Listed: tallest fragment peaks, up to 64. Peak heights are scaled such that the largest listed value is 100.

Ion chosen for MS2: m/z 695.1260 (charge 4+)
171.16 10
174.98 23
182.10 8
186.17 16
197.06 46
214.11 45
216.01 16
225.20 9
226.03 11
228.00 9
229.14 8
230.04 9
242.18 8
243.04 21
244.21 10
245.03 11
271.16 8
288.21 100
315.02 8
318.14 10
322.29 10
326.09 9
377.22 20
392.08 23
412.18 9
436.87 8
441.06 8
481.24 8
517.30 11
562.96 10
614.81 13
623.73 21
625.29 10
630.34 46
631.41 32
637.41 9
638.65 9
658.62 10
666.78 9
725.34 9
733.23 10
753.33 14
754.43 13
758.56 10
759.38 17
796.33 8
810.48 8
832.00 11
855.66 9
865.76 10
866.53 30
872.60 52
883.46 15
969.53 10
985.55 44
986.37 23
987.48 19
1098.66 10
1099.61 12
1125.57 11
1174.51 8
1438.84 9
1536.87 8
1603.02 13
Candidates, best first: {"QITNANELKYLDEFLLNKINDLR": 0.99}
Chemical formula: C124H201N33O39 | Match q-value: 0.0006 | Taxon: Homo sapiens | Precursor neutral mass: 2776.475 Da | Order not fixed by the main ion series: Q1-I2, T3-A5, N6-K9, L11-F14, N17-K18, N20-D21
Fragment assignments:
  174.98 y1 +R
  288.21 y2 +L
  517.30 y4 +ND
  630.34 y5 +I
  872.60 y7 +NK
  436.87 y7^2+
  985.55 y8 +L
  1098.66 y9 +L
  1603.02 y13
  883.46 y14^2+ +Y
  1125.57 y18^2+
  242.18 b2 +QI
  271.16 y2-NH3
  225.20 b2-NH3
  326.09 b3-NH3
  625.29 b6-NH3
  753.33 b7-H2O
  866.53 b8-H2O
  214.11 a2
  758.56 y6 or b13-NH3^2+
  986.37 y8 isotope

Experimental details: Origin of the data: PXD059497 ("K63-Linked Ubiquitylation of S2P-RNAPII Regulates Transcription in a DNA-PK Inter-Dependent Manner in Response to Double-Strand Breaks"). Sample species: Homo sapiens. Sample details: strain: U2OS; material: cell lysate immunoprecipitate; treatment: neocarzinostatin; time: 2 h; antibody: control IgG; extract: immunoprecipitation, on-bead digestion. The proteins had been digested by trypsin. These are HCD spectra acquired on Orbitrap Fusion Lumos. MS2 resolution: low (0.5 m/z tolerance).